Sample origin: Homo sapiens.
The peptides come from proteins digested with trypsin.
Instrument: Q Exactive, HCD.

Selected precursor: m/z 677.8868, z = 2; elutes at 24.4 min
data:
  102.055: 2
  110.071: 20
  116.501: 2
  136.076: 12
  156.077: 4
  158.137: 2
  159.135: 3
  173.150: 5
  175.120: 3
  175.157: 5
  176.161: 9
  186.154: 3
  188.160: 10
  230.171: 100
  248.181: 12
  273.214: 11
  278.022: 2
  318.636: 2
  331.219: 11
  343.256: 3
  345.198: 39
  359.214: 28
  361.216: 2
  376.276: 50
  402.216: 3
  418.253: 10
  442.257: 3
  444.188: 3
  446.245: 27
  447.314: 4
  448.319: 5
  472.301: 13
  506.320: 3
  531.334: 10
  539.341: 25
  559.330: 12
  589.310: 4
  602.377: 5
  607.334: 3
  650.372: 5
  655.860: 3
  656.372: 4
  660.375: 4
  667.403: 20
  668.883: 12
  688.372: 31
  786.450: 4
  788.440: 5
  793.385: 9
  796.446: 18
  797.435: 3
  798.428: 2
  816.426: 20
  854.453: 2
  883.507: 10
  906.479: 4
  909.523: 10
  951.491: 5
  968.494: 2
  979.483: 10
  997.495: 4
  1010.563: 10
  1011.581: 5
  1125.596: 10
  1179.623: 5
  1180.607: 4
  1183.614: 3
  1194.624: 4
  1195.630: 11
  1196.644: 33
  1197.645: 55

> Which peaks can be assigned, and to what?
y1: 376.276
y2: 539.341
y3: 667.403
y4: 796.446
y5: 909.523
y6: 1010.563
b1: 345.198
b2: 446.245
b3: 559.330
b4: 688.372
b5: 816.426
b6: 979.483
y3-NH3: 650.372
b5-H2O: 798.428
a2: 418.253
a3: 531.334
a4: 660.375
a5: 788.440
prec-H2O++: 668.883
imm E: 102.055
imm Y: 136.076
tag ion: 230.171

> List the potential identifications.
{"[+229.1629]-DTIEQYK[+229.1629]": "very strong, 99%"}